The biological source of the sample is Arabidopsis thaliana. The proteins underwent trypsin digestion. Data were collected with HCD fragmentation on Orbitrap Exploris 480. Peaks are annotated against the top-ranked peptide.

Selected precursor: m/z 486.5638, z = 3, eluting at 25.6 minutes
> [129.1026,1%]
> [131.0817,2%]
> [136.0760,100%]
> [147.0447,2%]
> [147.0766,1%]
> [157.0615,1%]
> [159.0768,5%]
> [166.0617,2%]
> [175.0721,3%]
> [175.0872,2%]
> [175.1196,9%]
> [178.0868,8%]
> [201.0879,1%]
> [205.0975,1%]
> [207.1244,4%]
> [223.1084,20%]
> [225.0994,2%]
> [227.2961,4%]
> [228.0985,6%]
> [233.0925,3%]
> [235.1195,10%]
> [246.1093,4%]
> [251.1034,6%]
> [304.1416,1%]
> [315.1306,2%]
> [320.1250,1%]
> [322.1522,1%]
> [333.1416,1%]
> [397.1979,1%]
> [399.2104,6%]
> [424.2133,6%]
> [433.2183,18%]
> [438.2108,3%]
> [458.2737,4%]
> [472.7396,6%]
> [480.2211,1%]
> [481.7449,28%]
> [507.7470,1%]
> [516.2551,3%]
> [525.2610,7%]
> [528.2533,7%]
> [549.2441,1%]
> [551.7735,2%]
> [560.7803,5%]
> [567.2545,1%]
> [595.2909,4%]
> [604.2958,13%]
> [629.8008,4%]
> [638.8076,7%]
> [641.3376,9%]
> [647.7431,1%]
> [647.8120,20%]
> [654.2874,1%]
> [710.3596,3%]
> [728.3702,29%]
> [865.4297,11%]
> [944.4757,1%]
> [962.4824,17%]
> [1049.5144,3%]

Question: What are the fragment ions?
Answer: 131.0817 SA-CO internal; 136.0760 imm Y; 147.0766 SS-CO internal; 157.0615 SS-H2O internal; 159.0768 SA internal; 175.0721 SS internal; 175.1196 y1; 207.1244 PH-CO internal; 223.1084 a2; 225.0994 HS internal; 228.0985 SSA-H2O internal; 233.0925 b2-H2O; 235.1195 PH internal; 246.1093 SSA internal; 251.1034 b2; 304.1416 SPH-H2O internal; 320.1250 b3-H2O; 322.1522 SPH internal; 333.1416 SSAS internal; 399.2104 y3; 424.2133 y7-H2O++; 433.2183 y7++; 472.7396 y8-H2O++; 481.7449 y8++; 516.2551 y9-H2O++; 525.2610 y9++; 528.2533 y4; 551.7735 y10-H2O++; 560.7803 y10++; 595.2909 y11-H2O++; 604.2958 y11++; 638.8076 y12-H2O++; 641.3376 y5; 647.8120 y12++; 710.3596 y6-H2O; 728.3702 y6; 865.4297 y7; 944.4757 y8-H2O; 962.4824 y8; 1049.5144 y9

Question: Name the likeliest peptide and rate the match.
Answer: YSSASPHSIESHR, probability 99%